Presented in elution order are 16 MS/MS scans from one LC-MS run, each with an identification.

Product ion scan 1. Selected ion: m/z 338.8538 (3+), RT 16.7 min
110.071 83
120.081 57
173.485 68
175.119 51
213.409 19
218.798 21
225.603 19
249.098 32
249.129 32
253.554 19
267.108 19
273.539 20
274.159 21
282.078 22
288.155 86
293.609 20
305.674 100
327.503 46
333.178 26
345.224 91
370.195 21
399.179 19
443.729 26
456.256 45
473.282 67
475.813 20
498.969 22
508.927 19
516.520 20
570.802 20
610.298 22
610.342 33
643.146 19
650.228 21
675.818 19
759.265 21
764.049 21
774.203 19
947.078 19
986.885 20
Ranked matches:
  KFEHQGIR | 99%
Formula: C45H71N15O12 | Matched intensity: 49% | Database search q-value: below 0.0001 | Source protein: Uncharacterized protein (CHLRE_09g414200v5, A8J4X1) | Residues: 65-72 | Order not shown by the fragments: G6-I7
Peak identities:
mz,ion
110.071,H immonium
120.081,F immonium
175.119,y1
249.098,int(EH-H2O)
267.108,int(EH)
305.674,y5++
333.178,parent-NH3+++
345.224,y3
370.195,y6++
443.729,y7++
456.256,y4-NH3
473.282,y4
610.342,y5

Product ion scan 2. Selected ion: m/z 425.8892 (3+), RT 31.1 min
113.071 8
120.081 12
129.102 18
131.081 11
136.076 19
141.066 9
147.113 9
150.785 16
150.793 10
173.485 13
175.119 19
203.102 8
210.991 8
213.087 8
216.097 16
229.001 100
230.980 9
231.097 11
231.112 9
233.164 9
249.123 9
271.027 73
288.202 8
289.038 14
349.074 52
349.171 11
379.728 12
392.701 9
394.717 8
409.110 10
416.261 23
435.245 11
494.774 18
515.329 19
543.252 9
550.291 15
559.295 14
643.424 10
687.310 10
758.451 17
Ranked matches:
  GTETEDKVQLR | 99%
Formula: C52H90N16O21 | Matched intensity: 28% | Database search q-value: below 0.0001 | Source protein: Guanylate kinase 1 (CHLRE_08g377350v5, A0A2K3DHS7) | Residues: 894-904 | Order not shown by the fragments: G1-T2, T4-E5
Peak identities:
mz,ion
131.081,a2
141.066,b2-H2O
175.119,y1
288.202,y2
379.728,y6++
416.261,y3
435.245,y7-H2O++
494.774,y8++
515.329,y4
550.291,y9-H2O++
559.295,y9++
643.424,y5
758.451,y6

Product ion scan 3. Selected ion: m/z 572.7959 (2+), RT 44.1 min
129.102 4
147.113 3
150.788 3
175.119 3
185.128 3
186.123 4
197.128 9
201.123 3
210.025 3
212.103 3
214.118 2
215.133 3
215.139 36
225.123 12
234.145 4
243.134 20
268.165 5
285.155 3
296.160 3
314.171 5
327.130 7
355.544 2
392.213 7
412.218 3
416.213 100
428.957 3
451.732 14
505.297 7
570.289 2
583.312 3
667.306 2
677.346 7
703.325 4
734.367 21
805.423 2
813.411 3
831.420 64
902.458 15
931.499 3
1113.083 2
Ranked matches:
  ELAPGGDLSASK | 99%
Formula: C48H81N13O19 | Matched intensity: 84% | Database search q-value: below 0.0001 | Source protein: Uncharacterized protein (CHLRE_09g414200v5, A8J4X1) | Residues: 97-108 | Order not shown by the fragments: E1-L2, G6-D7, S9-A10
Peak identities:
mz,ion
129.102,y1-H2O
147.113,y1
185.128,int(LA)
201.123,int(LS)
212.103,int(PGG)
215.139,a2
225.123,b2-H2O
234.145,y2
243.134,b2
296.160,b3-H2O
314.171,b3
327.130,int(PGGD)
392.213,y4
416.213,y9++
451.732,y10++
505.297,y5
677.346,y7
734.367,y8
813.411,y9-H2O
831.420,y9
902.458,y10

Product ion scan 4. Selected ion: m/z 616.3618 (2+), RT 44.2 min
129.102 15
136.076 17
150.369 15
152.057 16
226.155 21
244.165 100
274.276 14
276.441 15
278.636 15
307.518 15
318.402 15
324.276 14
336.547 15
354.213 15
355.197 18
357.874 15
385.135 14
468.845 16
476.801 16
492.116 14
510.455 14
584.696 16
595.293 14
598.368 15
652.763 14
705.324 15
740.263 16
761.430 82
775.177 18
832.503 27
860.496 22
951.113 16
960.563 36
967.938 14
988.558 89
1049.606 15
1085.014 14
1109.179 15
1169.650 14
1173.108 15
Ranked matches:
  RAITGVYVQPK | 90%
Formula: C56H94N16O15 | Matched intensity: 52% | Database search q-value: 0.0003 | Order not shown by the fragments: R1-V6, P10-K11
Peak identities:
mz,ion
129.102,y1-H2O
136.076,Y immonium
226.155,y2-H2O
244.165,y2
354.213,y3-H2O
355.197,y3-NH3
598.368,b6
761.430,b7
832.503,a8
860.496,b8
960.563,a9
988.558,b9

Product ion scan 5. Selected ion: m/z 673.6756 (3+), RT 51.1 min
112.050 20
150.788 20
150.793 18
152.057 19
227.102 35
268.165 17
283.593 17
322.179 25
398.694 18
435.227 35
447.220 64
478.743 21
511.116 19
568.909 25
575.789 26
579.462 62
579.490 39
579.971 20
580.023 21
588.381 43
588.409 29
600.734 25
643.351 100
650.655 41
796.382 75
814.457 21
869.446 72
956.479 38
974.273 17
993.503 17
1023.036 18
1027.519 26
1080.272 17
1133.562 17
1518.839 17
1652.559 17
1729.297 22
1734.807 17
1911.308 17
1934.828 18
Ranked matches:
  VPSGSAPEAPVASPEPTAAQR | 90%
Formula: C86H139N25O31 | Matched intensity: 34% | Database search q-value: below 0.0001 | Source protein: Glucose-6-phosphate isomerase (CHLRE_03g175400v5, A8IE23) | Residues: 32-52 | Order not shown by the fragments: V1-A9, P10-V11, P14-E15, P16-R21
Peak identities:
mz,ion
268.165,int(APV)
322.179,y6++
435.227,y8++
478.743,y9++
643.351,y6
796.382,b9
869.446,y8
956.479,y9
1027.519,y10

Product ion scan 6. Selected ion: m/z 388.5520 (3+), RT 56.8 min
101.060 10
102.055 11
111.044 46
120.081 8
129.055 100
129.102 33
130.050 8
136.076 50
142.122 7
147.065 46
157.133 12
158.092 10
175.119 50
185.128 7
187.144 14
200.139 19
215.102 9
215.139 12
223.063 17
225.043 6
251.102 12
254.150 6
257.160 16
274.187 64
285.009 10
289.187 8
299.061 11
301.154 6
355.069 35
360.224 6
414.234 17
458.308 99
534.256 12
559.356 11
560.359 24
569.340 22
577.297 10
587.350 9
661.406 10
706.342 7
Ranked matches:
  AKVDYEAIVR | 99%
Formula: C52H86N14O16 | Matched intensity: 47% | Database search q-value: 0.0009 | Source protein: S-adenosylmethionine synthase (METM, A8HYU5) | Residues: 64-73 | Order not shown by the fragments: A1-K2, V3-D4, A7-I8
Peak identities:
mz,ion
102.055,E immonium
136.076,Y immonium
157.133,int(AI-CO)
158.092,y1-NH3
175.119,y1
185.128,int(AI)
200.139,b2
215.102,int(VD)
257.160,y2-NH3
274.187,y2
414.234,b4
458.308,y4
569.340,y5-H2O
577.297,b5
587.350,y5
706.342,b6

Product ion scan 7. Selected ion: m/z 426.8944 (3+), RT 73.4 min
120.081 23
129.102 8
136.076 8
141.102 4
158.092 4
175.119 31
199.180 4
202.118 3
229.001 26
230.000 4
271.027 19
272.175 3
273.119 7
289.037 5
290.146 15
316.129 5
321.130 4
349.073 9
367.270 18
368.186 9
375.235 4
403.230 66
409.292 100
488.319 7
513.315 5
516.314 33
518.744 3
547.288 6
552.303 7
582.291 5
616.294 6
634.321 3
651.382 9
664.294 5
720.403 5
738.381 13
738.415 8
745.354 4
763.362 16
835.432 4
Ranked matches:
  TDKVDGFLLDR | 99%
Formula: C56H91N15O19 | Matched intensity: 42% | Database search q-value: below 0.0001 | Source protein: Amine oxidase domain-containing protein (CHLRE_12g560900v5, A0A2K3D5G7) | Residues: 91-101 | Order not shown by the fragments: T1-V4
Peak identities:
mz,ion
120.081,F immonium
158.092,y1-NH3
175.119,y1
202.118,y3++
273.119,y2-NH3
290.146,y2
403.230,y3
516.314,y4
616.294,b6
720.403,y6
745.354,b7-H2O
763.362,b7
835.432,y7

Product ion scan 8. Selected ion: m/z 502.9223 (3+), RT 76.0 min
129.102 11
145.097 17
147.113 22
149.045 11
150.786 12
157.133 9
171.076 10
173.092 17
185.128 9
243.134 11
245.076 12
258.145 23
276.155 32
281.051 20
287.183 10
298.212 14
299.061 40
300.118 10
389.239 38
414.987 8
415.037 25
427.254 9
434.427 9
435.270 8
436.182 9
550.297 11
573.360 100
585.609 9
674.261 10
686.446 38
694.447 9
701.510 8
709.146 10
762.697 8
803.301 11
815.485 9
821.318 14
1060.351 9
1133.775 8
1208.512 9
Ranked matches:
  ATSTESDEIALLEK | 99%
Formula: C63H107N15O27 | Matched intensity: 63% | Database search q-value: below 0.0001 | Source protein: Phosphoglycerate dehydrogenase (CHLRE_07g344400v5, A0A2K3DKV5) | Residues: 39-52 | Order not shown by the fragments: A1-T2, S3-D7, A10-L11
Peak identities:
mz,ion
129.102,y1-H2O
145.097,a2
147.113,y1
157.133,int(IA-CO)
173.092,b2
185.128,int(IA)
243.134,int(EI)
245.076,int(DE)
258.145,y2-H2O
276.155,y2
287.183,y5++
298.212,int(IAL)
389.239,y3
427.254,int(EIAL)
573.360,y5
674.261,b7-H2O
686.446,y6
803.301,b8-H2O
815.485,y7
821.318,b8

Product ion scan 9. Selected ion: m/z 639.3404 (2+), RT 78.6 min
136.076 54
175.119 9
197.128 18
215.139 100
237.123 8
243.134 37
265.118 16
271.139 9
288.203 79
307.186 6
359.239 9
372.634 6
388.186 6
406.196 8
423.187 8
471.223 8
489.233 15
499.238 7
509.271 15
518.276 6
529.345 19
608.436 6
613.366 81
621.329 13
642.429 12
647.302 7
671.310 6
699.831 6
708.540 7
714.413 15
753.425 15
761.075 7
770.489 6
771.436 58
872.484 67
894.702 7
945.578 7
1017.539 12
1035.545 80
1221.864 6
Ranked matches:
  EIYTGTPIDLR | 99%
Formula: C57H92N14O19 | Matched intensity: 82% | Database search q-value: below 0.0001 | Order not shown by the fragments: E1-I2, P7-D9
Peak identities:
mz,ion
136.076,Y immonium
175.119,y1
215.139,a2
237.123,int(YT-CO)
243.134,b2
265.118,int(YT)
288.203,y2
307.186,y5++
388.186,b3-H2O
406.196,b3
423.187,int(YTGT)
489.233,b4-H2O
509.271,y9-H2O++
518.276,y9++
613.366,y5
647.302,b6-H2O
714.413,y6
753.425,y7-H2O
771.436,y7
872.484,y8
1017.539,y9-H2O
1035.545,y9

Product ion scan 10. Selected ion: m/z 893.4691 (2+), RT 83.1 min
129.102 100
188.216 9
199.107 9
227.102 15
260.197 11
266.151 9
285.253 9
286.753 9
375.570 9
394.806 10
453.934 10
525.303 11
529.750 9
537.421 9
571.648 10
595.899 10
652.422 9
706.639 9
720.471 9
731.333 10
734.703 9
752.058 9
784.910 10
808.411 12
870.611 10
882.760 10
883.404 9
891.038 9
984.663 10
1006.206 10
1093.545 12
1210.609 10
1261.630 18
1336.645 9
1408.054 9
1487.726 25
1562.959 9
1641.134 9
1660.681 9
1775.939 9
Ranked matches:
  GLKPEPAPLSEYEDKL | 90%
Formula: C81H128N18O27 | Matched intensity: 20% | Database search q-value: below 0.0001 | Source protein: Elongation factor Tu, chloroplastic (CHLRE_12g516200v5, A8JHX9) | Residues: 830-845 | Order not shown by the fragments: G1-L2, P4-E5, P6-A7, P8-L9, S10-D14, K15-L16
Peak identities:
mz,ion
260.197,y2
525.303,b5
808.411,y14++
883.404,y7
1093.545,y9
1261.630,y11
1487.726,y13

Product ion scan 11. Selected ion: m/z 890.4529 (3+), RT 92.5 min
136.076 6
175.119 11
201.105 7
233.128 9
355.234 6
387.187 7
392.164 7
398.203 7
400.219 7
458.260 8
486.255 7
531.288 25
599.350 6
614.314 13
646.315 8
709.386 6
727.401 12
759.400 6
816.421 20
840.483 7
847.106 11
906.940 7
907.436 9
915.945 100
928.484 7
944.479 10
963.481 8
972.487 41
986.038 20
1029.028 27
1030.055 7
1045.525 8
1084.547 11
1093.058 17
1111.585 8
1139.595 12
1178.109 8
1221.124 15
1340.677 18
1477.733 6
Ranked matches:
  MPYGYSPLLVAHPDTVSNQPEVVR | 90%
Formula: C120H185N31O36S | Matched intensity: 25% | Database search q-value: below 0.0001 | Source protein: Thiamine pyrimidine synthase (CHLRE_07g332450v5, A8IGU4) | Residues: 195-218 | Order not shown by the fragments: M1-P2, G4-S6, P7-A11, P13-V16, S17-N18, P20-V23
Peak identities:
mz,ion
136.076,Y immonium
175.119,y1
201.105,a2
392.164,b3
599.350,y5
727.401,y6
928.484,y8
986.038,y18++
1111.585,y10-NH3
1139.595,y21++
1221.124,y22++
1340.677,y12
1477.733,y13
Probable second peptide in the scan: VDTGLQILPGDKGETTTQGLDGLADR (3+, m/z 890.79): b5 486.255, y5 531.288, b6 614.314, y6 646.315, y7 759.400, y8 816.421, b8 840.483, y9 944.479, y10 1045.525

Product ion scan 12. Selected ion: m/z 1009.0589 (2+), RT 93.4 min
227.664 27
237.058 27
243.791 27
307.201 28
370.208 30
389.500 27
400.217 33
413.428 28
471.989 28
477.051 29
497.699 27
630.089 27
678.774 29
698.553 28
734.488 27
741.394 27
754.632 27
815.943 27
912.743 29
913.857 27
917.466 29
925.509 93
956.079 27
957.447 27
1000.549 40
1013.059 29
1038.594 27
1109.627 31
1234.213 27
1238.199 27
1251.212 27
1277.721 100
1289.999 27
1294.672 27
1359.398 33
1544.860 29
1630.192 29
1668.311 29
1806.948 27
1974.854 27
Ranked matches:
  QLAGLGAEPAALPEAPASVVR | 90%
Formula: C89H149N25O28 | Matched intensity: 27% | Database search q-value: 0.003 | Source protein: Uncharacterized protein (CHLRE_12g522800v5, A0A2K3D465) | Residues: 371-391 | Order not shown by the fragments: Q1-G4, L5-E8, P9-A10, P13-R21
Peak identities:
mz,ion
370.208,b4
815.943,y17-NH3++
925.509,y9
1000.549,parent-NH3++
1038.594,y10
1109.627,y11
1277.721,y13

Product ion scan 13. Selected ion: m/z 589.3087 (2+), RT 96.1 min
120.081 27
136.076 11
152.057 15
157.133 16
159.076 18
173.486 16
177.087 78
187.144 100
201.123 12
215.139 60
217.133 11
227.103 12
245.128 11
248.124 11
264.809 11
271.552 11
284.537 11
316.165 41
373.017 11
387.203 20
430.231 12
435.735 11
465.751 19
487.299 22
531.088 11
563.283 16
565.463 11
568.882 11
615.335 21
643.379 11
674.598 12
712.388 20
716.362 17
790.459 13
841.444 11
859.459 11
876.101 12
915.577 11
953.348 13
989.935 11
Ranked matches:
  TLLSAEPFAASA | 99%
Formula: C53H84N12O18 | Matched intensity: 61% | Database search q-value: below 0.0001 | Source protein: Uncharacterized protein (CHLRE_12g513950v5, A8JHB2) | Residues: 471-482 | Order not shown by the fragments: T1-L2, L3-E6, S11-A12
Peak identities:
mz,ion
120.081,F immonium
159.076,y2-H2O
177.087,y2
187.144,a2
201.123,int(LS)
215.139,b2
217.133,int(PF-CO)
227.103,int(EP)
245.128,int(PF)
248.124,y3
316.165,int(PFA)
387.203,int(PFAA)
563.283,y6
615.335,b6
712.388,b7
841.444,b8-H2O
859.459,b8

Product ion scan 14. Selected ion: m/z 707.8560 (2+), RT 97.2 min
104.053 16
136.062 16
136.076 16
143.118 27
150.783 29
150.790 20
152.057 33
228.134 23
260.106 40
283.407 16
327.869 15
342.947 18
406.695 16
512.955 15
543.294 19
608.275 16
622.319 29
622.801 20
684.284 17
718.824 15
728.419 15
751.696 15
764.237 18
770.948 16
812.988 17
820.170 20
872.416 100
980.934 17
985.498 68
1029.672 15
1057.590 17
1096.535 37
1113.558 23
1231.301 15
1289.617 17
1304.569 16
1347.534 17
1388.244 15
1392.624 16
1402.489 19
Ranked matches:
  GLMQLYSFEQAK | 90%
Formula: C64H99N15O19S | Matched intensity: 39% | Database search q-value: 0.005 | Source protein: Clathrin heavy chain (CHLRE_02g101400v5, A0A2K3E2B8) | Residues: 187-198 | Order not shown by the fragments: G1-L2, Y6-S7, F8-K12
Peak identities:
mz,ion
104.053,M immonium
136.076,Y immonium
143.118,a2
543.294,b5
622.319,y5
622.801,y10++
872.416,y7
985.498,y8
1096.535,y9-NH3
1113.558,y9

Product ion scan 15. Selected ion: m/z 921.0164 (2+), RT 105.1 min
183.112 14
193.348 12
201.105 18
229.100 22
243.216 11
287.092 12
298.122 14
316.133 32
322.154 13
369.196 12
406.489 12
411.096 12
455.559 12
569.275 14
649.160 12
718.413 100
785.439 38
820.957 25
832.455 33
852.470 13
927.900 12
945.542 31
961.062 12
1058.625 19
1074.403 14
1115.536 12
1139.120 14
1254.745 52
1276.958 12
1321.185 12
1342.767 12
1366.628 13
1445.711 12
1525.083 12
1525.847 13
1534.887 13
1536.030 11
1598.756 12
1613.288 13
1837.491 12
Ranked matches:
  VTAPMSPVLLNPPLTYK | 90%
Formula: C86H141N19O23S | Matched intensity: 55% | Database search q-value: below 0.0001 | Source protein: CHRD domain-containing protein (CHLRE_12g533100v5, A0A2K3D4Y5) | Residues: 109-125 | Order not shown by the fragments: V1-T2, P4-S6, P7-V8, P12-K17
Peak identities:
mz,ion
183.112,b2-H2O
201.105,int(PM-CO)
229.100,int(PM)
298.122,int(PMS-H2O)
316.133,int(PMS)
569.275,b6-H2O
718.413,y6
785.439,y14++
820.957,y15++
832.455,y7
945.542,y8
1058.625,y9
1254.745,y11

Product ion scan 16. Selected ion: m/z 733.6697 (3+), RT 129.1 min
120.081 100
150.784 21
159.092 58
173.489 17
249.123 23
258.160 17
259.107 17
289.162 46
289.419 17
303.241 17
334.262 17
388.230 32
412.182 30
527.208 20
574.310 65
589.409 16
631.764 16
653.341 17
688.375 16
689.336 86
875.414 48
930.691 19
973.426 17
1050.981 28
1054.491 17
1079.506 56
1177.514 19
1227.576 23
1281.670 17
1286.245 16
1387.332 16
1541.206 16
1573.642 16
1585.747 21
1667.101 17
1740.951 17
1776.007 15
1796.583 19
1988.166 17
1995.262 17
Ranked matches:
  EFGIDPENAFGFWDWVGGR | 90%
Formula: C104H135N25O29 | Matched intensity: 56% | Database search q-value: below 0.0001 | Source protein: Glucose-6-phosphate isomerase (CHLRE_03g175400v5, A8IE23) | Residues: 324-342 | Order not shown by the fragments: E1-A9, G17-R19
Peak identities:
mz,ion
120.081,F immonium
159.092,W immonium
249.123,a2
259.107,b2-H2O
289.162,y3
388.230,y4
412.182,int(PENA)
574.310,y5
689.336,y6
875.414,y7
973.426,b9
1079.506,y9
1177.514,b11

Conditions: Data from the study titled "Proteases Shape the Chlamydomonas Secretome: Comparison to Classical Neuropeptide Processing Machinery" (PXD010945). Taxon: Chlamydomonas reinhardtii. Experimental condition: material: soluble secretome of mating gametes; extract: SDS-PAGE gel slice, tryptic digest. Proteins were proteolysed with trypsin. Note that the instrument was Orbitrap Fusion.